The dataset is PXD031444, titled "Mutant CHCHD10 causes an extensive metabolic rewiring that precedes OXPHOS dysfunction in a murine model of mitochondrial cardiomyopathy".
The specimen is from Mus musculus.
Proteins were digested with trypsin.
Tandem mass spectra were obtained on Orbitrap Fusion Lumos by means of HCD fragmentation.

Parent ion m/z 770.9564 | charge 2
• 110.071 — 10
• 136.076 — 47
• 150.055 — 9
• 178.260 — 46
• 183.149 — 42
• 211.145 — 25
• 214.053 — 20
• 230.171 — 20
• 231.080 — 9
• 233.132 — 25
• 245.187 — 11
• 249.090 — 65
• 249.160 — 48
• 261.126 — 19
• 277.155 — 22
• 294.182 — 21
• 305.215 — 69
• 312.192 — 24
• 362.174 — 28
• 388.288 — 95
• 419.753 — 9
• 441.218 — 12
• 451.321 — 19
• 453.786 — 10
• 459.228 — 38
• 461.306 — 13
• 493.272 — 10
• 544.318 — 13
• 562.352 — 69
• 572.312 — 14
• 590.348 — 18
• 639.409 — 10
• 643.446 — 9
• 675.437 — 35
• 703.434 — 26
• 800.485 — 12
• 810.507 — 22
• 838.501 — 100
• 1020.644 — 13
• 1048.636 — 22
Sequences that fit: {"YLEK[TMTpro]PITM[Oxidation]LL": "low"}
Precursor neutral mass: 1539.898 Da
Peak identities: imm. Y 136.076, y2 245.187, a2 249.160, b2 277.155, int PIT-H2O 294.182, cleaved tag 305.215, int PIT 312.192, int ITM[Oxidation] 362.174, int PITM[Oxidation] 459.228, y4 493.272, int PITM[Oxidation]L 572.312, y6-CH4SO 639.409, int K[TMTpro]PI 643.446, int LEK[TMTpro] 675.437, a4 810.507, b4 838.501, a6 1020.644, b6 1048.636